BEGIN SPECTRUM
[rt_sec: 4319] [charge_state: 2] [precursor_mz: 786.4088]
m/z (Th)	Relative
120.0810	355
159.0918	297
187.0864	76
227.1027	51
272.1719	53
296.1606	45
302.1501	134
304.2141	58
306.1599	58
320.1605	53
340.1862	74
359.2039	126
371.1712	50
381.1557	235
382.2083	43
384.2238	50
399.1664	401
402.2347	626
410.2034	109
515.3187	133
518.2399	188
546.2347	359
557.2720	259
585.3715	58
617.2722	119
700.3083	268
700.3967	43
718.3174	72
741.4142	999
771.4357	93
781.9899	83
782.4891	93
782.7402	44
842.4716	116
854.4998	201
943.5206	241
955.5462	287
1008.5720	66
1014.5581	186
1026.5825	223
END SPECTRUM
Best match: [Gln->pyro-Glu]-QTWFATLPELPSAK (99%)
Mods: cyclisation to pyroglutamate on the N-terminus | Formula: C75H110N16O21 | Theoretical neutral mass: 1570.8031 Da | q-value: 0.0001 | Protein match: Aspartyl/glutamyl-tRNA(Asn/Gln) amidotransferase subunit B (gatB, P74215) | Taxon: Synechocystis sp. | Measured neutral mass: 1570.803 Da | Order not fixed by the main ion series: Q1-W3, P8-E9, P11-K14
Fragment annotation:
120.0810,immonium F
159.0918,immonium W
227.1027,int(PE)
302.1501,int(FAT-H2O)
320.1605,int(FAT)
340.1862,int(LPE)
371.1712,a3
381.1557,b3-H2O
384.2238,y4-H2O
399.1664,b3
402.2347,y4
515.3187,y5
518.2399,a4
546.2347,b4
617.2722,b5
700.3083,b6-H2O
718.3174,b6
741.4142,y7
854.4998,y8
955.5462,y9
1008.5720,y10-H2O
1026.5825,y10

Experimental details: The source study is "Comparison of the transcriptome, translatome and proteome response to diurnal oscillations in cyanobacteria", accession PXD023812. Source species: Synechocystis sp. PCC 6803 substr. GT-I. Conditions of this sample: strain: PCC 6803 substrain GT-I; material: cells; medium: BG-11; setting: turbidostat photobioreactor, artificial day-night light regime, 7% CO2. The enzyme used for digestion was trypsin. The spectra come from Q Exactive HF, and fragmentation was by HCD.